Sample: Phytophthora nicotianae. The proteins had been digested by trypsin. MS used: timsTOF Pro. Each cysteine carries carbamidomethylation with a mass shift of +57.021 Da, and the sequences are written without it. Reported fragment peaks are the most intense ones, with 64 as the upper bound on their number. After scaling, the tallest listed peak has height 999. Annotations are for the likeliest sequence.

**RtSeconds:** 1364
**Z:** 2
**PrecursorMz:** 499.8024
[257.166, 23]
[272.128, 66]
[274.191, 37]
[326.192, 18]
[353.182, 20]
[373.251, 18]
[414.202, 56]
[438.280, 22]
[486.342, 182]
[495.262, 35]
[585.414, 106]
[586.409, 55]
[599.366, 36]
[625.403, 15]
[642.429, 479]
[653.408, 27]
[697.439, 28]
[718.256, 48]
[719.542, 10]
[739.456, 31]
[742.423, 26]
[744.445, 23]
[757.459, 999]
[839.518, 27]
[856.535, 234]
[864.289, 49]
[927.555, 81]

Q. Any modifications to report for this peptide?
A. No, nothing to report.

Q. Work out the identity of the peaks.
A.
274.191 y2
373.251 y3
414.202 b5
486.342 y4
495.262 b6-H2O
585.414 y5
625.403 y6-NH3
642.429 y6
739.456 y7-H2O
757.459 y7
856.535 y8
927.555 y9

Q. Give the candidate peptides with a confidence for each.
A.
1. AAVDGVIVVR (confident, 99%)

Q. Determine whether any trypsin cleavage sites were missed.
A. None.

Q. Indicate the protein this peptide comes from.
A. EGF-like domain-containing protein (AM588_10000758, A0A0W8CLE3), residues 345 to 354; it is shared, with other genes numbering 2.

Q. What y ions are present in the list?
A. y2, y3, y4, y5, y6, y7, y8 and y9.

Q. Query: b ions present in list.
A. b5.